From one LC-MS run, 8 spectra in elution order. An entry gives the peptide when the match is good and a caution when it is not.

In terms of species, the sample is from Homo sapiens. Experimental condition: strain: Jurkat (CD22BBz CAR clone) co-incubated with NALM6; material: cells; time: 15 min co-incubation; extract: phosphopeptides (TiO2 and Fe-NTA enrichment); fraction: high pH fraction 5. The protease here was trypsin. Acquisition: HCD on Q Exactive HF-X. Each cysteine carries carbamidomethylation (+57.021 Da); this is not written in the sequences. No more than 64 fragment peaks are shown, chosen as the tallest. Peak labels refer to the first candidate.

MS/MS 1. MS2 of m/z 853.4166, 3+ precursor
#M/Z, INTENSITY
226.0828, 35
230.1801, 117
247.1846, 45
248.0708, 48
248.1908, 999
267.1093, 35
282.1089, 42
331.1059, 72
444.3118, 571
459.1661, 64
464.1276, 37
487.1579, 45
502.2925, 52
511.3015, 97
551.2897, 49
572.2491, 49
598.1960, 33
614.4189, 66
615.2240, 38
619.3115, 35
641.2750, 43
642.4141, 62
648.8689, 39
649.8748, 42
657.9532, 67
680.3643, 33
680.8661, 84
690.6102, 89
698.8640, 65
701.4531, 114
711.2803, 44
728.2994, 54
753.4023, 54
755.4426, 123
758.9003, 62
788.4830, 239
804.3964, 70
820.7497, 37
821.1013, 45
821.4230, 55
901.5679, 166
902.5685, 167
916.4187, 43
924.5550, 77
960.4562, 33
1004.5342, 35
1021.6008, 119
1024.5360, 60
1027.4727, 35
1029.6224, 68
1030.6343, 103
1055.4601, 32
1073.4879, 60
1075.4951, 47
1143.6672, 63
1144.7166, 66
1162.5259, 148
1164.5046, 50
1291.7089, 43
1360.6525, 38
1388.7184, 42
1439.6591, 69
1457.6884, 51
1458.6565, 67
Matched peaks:
248.1908: y(2) +PK[Label:2H(4)]
642.4141: y(6)
924.5550: y(9) +PGQ
1021.6008: y(10) +P
511.3015: y(10)²⁺
698.8640: y(13)²⁺ +PPT[Phospho]
1075.4951: b(10)
1162.5259: b(11) +S
230.1801: y(2)-H2O
649.8748: y(13)-H3PO4²⁺
1024.5360: y(20)-H3PO4²⁺
282.1089: b(3)-H2O
1439.6591: b(14)-H3PO4
Leading candidate: DSPLGPCR[Label:13C(6)]GESPPT[Phospho]PPGQPPISPK[Label:2H(4)] (confidence 90%)
Molecular formula: C101[13C]6H167[2H]4N30O38PS; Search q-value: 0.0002

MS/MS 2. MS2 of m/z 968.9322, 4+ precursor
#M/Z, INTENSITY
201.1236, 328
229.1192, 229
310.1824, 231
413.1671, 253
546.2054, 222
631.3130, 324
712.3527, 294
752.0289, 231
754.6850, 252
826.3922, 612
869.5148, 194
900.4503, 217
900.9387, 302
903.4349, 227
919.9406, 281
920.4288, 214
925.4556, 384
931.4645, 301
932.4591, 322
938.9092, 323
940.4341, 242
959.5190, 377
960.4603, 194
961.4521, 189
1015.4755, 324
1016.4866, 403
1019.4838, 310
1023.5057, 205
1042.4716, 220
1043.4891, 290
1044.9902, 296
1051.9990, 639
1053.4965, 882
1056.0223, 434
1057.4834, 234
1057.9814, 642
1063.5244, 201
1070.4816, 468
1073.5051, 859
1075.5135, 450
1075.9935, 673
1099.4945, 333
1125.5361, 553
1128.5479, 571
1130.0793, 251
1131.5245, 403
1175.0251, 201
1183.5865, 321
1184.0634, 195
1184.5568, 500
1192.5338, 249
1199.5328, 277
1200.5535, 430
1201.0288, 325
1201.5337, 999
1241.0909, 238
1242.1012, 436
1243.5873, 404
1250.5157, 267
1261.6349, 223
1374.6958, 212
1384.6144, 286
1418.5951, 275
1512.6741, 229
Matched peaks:
712.3527: y(6)
826.3922: y(7) +N
925.4556: y(8) +V
1512.6741: y(13)
546.2054: b(4)
1042.4716: b(20)²⁺
1099.4945: b(21)²⁺ +N
413.1671: b(3)-H2O
900.4503: b(18)-H3PO4²⁺
940.4341: b(18)-H2O²⁺
Leading candidate: R[Label:13C(6)]TS[Phospho]DPSAAVNHVSSTTSLGENYEDDDLVNSDEVMK[Label:2H(4)] (confidence 20%); R[Label:13C(6)]T[Phospho]SDPSAAVNHVSSTTSLGENYEDDDLVNSDEVMK[Label:2H(4)] (confidence 10%); R[Label:13C(6)]TSDPSAAVNHVS[Phospho]STTSLGENYEDDDLVNSDEVMK[Label:2H(4)] (confidence 10%); R[Label:13C(6)]TSDPSAAVNHVSS[Phospho]TTSLGENYEDDDLVNSDEVMK[Label:2H(4)] (confidence 5%); another sequence or form (confidence 55%)
Positional isomers that this scan does not fully resolve.

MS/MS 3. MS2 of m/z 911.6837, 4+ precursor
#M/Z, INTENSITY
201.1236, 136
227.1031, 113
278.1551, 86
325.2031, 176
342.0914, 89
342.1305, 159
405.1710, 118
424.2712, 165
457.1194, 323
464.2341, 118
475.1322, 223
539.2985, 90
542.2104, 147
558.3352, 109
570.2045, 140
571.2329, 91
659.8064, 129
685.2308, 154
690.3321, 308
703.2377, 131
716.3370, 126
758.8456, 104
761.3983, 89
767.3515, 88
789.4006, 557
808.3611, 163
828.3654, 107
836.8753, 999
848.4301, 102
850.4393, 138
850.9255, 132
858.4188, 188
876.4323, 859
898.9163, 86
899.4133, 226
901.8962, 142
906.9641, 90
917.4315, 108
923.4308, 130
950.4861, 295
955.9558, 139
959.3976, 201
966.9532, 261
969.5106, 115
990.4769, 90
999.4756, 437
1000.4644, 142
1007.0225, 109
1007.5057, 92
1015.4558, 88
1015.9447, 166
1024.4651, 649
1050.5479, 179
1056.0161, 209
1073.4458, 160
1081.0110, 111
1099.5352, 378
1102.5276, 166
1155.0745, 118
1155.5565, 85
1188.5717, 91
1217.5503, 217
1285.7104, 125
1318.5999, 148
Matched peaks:
325.2031: y(3) +SSK[Label:2H(4)]
424.2712: y(4) +V
539.2985: y(5) +D
969.5106: y(9)
1285.7104: y(12) +PSK[Label:2H(4)]
899.4133: y(16)²⁺
955.9558: y(17)²⁺ +L
999.4756: y(18)²⁺ +S
1056.0161: y(19)²⁺ +L
1099.5352: y(20)²⁺ +S
923.4308: y(25)³⁺
278.1551: b(2) +DR[Label:13C(6)]
464.2341: b(3) +W
690.3321: b(5) +PE
789.4006: b(6) +V
876.4323: b(7) +S
1102.5276: b(9) +PE
1217.5503: b(10) +D
1318.5999: b(11) +T
659.8064: b(11)²⁺
767.3515: b(13)²⁺ +QS
906.9641: y(17)-H3PO4²⁺
950.4861: y(18)-H3PO4²⁺
990.4769: y(18)-H2O²⁺
1007.0225: y(19)-H3PO4²⁺
1050.5479: y(20)-H3PO4²⁺
858.4188: b(7)-H2O
201.1236: int(SL)
227.1031: int(PE)
342.1305: int(PED)
571.2329: int(PEDTQ)
Leading candidate: DR[Label:13C(6)]WPEVSPEDTQSLSLSEES[Phospho]PSK[Label:2H(4)]ETSLDVSSK[Label:2H(4)] (confidence 85%); DR[Label:13C(6)]WPEVSPEDTQSLSLS[Phospho]EESPSK[Label:2H(4)]ETSLDVSSK[Label:2H(4)] (confidence 15%)
Positional isomers that this scan does not fully resolve.
Molecular formula: C143[13C]6H230[2H]8N39O64P

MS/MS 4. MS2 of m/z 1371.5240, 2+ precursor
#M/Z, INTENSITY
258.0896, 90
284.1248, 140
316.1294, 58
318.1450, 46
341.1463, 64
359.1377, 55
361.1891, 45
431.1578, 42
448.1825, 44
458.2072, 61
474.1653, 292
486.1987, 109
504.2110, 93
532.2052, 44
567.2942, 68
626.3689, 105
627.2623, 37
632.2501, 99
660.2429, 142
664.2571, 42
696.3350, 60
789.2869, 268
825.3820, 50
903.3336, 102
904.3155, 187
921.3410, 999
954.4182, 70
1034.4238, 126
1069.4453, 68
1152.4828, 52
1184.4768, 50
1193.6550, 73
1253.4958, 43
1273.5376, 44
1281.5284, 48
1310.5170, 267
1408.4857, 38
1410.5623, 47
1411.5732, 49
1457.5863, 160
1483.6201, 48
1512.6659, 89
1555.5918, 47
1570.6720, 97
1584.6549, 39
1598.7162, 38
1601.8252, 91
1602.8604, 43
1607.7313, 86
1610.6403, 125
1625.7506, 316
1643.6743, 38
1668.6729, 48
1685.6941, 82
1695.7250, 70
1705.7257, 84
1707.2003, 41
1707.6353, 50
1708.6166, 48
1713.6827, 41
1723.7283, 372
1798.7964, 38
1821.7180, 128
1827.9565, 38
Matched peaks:
448.1825: y(3) +WEN
664.2571: y(5) +TD
921.3410: y(7) +PC
1034.4238: y(8) +L
1708.6166: b(14)
431.1578: y(3)-NH3
903.3336: y(7)-H2O
904.3155: y(7)-NH3
1152.4828: b(10)-H3PO4
1281.5284: b(11)-H3PO4
1410.5623: b(12)-H3PO4
1610.6403: b(14)-H3PO4
1723.7283: b(15)-H3PO4
359.1377: int(PCT)
474.1653: int(PCTD)
532.2052: int(TDWE)
660.2429: int(PCTDW)
789.2869: int(PCTDWE)
1411.5732: b(12)-H3PO4+i
Leading candidate: IK[Label:2H(4)]EAS[Phospho]PES[Phospho]EDEEEALPCTDWEN (confidence 90%)
Molecular formula: C107H158[2H]4N26O52P2S; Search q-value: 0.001

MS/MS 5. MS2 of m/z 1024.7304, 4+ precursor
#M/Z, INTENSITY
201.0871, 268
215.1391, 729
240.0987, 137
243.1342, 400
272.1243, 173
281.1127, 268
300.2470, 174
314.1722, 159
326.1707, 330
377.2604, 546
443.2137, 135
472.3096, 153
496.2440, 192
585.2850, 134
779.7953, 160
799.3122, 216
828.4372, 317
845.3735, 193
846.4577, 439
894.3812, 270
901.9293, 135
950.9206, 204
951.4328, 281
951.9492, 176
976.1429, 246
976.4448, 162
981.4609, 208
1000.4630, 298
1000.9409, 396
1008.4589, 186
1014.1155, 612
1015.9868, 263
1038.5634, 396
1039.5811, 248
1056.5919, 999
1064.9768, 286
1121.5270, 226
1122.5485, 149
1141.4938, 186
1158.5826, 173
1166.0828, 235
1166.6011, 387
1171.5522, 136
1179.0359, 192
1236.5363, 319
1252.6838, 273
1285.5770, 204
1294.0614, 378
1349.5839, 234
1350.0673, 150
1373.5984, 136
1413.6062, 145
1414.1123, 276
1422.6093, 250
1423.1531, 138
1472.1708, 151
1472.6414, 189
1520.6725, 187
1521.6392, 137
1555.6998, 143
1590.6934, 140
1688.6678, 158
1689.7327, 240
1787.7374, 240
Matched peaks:
377.2604: y(3) +PVR[Label:13C(6)]
1141.4938: y(9)
1688.6678: y(14)
1787.7374: y(15) +V
894.3812: y(15)²⁺
950.9206: y(16)²⁺ +I
1000.4630: y(17)²⁺ +V
1064.9768: y(18)²⁺ +E
1121.5270: y(19)²⁺ +I
1179.0359: y(20)²⁺ +D
1236.5363: y(21)²⁺ +D
1294.0614: y(22)²⁺ +D
1422.6093: y(24)²⁺ +EQ
1520.6725: y(26)²⁺ +PV
1014.1155: y(26)³⁺
243.1342: b(2) +EL
314.1722: b(3) +A
443.2137: b(4) +E
585.2850: b(6) +AA
846.4577: b(8) +K[Label:2H(4)]E
1056.5919: b(10) +PL
1590.6934: y(14)-H3PO4
845.3735: y(15)-H3PO4²⁺
901.9293: y(16)-H3PO4²⁺
1015.9868: y(18)-H3PO4²⁺
1349.5839: y(23)-NH3²⁺
1373.5984: y(24)-H3PO4²⁺
1413.6062: y(24)-H2O²⁺
1414.1123: y(24)-NH3²⁺
1423.1531: y(25)-H3PO4²⁺
496.2440: b(5)-H2O
828.4372: b(8)-H2O
1038.5634: b(10)-H2O
1039.5811: b(10)-NH3
215.1391: a(2)
201.0871: int(AE)
272.1243: int(AEA)
326.1707: int(PVE)
472.3096: int(K[Label:2H(4)]EPL)
Leading candidate: ELAEAAK[Label:2H(4)]EPLPVEQDDDIEVIVDETSDHTEETS[Phospho]PVR[Label:13C(6)] (confidence 65%); ELAEAAK[Label:2H(4)]EPLPVEQDDDIEVIVDETSDHTEET[Phospho]SPVR[Label:13C(6)] (confidence 15%); ELAEAAK[Label:2H(4)]EPLPVEQDDDIEVIVDETSDHT[Phospho]EETSPVR[Label:13C(6)] (confidence 10%)
Positional isomers that this scan does not fully resolve.

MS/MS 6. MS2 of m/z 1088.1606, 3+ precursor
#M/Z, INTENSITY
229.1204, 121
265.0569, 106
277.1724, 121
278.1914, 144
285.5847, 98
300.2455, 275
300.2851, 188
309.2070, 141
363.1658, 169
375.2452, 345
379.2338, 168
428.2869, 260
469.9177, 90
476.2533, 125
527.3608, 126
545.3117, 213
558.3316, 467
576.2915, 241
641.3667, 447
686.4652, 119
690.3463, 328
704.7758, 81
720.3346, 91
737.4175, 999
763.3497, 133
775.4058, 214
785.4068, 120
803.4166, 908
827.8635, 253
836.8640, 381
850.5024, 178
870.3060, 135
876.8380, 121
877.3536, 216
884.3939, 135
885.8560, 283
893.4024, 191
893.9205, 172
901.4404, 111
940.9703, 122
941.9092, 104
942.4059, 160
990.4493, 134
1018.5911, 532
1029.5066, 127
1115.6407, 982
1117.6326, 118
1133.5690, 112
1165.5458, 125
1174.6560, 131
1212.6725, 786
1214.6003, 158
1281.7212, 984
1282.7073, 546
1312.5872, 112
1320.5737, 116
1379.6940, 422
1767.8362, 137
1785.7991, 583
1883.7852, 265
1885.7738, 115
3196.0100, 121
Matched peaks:
309.2070: y(3) +SAK[Label:2H(4)]
737.4175: y(7)
850.5024: y(8) +L
1018.5911: y(10) +PA
1115.6407: y(11) +P
558.3316: y(11)²⁺
1379.6940: y(13) +PS[Phospho]
690.3463: y(13)²⁺
576.2915: b(5)
803.4166: b(8) +GGL
1029.5066: b(10) +PE
885.8560: b(16)²⁺
1883.7852: b(17) +L
942.4059: b(17)²⁺
1281.7212: y(13)-H3PO4
641.3667: y(13)-H3PO4²⁺
785.4068: b(8)-H2O
836.8640: b(16)-H3PO4²⁺
876.8380: b(16)-H2O²⁺
877.3536: b(16)-NH3²⁺
1785.7991: b(17)-H3PO4
893.4024: b(17)-H3PO4²⁺
265.0569: int(PS[Phospho])
379.2338: int(PPAL)
Leading candidate: HSHTIGGLPESDDQS[Phospho]ELPS[Phospho]PPALPMSLSAK[Label:2H(4)] (confidence 45%); HSHTIGGLPES[Phospho]DDQSELPS[Phospho]PPALPMSLSAK[Label:2H(4)] (confidence 40%)
Positional isomers that this scan does not fully resolve.

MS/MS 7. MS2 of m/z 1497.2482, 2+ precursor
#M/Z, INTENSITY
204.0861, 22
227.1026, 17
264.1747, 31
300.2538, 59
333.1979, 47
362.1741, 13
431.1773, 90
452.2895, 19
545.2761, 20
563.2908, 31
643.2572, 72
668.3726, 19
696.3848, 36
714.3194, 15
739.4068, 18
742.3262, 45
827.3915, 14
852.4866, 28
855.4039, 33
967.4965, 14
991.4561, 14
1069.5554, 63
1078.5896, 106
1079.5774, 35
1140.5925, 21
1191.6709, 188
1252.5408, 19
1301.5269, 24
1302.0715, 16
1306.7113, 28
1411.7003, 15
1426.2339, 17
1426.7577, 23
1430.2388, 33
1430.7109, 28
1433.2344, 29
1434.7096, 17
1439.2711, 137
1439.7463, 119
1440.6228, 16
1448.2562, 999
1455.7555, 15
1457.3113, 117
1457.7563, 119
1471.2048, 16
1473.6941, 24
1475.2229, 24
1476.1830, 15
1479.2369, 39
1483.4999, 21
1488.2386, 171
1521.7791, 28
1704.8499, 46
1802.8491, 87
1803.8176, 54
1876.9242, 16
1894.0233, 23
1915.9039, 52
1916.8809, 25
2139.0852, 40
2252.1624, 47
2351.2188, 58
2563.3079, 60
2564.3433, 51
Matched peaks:
452.2895: y(4)
668.3726: y(6) +SE
739.4068: y(7) +A
852.4866: y(8) +I
1078.5896: y(10) +PE
1191.6709: y(11) +I
1306.7113: y(12) +D
1521.7791: y(14) +SQ
1894.0233: y(18)
2139.0852: y(21) +SSA
2252.1624: y(22) +I
2351.2188: y(23) +V
2563.3079: y(25) +PD
264.1747: b(2) +TR[Label:13C(6)]
431.1773: b(3) +S[Phospho]
643.2572: b(5) +PD
742.3262: b(6) +V
855.4039: b(7) +I
1802.8491: b(17)
1915.9039: b(18) +I
1876.9242: y(18)-NH3
333.1979: b(3)-H3PO4
545.2761: b(5)-H3PO4
1704.8499: b(17)-H3PO4
1448.2562: prec-H3PO4²⁺
1488.2386: prec-H2O²⁺
227.1026: int(PE)
Leading candidate: TR[Label:13C(6)]S[Phospho]PDVISSASTALSQDIPEIASEALSR[Label:13C(6)] (confidence 98%)
Molecular formula: C109[13C]12H206N35O50P; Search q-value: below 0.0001

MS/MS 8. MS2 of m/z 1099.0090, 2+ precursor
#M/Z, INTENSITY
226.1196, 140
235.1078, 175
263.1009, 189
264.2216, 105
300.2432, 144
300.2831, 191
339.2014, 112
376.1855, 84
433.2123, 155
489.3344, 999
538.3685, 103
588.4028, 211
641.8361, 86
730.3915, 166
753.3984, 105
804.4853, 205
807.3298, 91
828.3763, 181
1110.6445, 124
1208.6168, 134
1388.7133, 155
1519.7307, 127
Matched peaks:
264.2216: y(2) +LK[Label:2H(4)]
489.3344: y(4) +PQ
588.4028: y(5) +V
804.4853: y(7) +SE
263.1009: b(2) +DF
376.1855: b(3) +L
433.2123: b(4) +G
1388.7133: y(13)-H3PO4
1519.7307: y(14)-H3PO4
235.1078: a(2)
226.1196: int(PQ)
339.2014: int(PQL)
Leading candidate: DFLGFMDTDS[Phospho]ALSEVPQLK[Label:2H(4)] (confidence 60%); DFLGFMDT[Phospho]DSALSEVPQLK[Label:2H(4)] (confidence 30%)
Positional isomers that this scan does not fully resolve.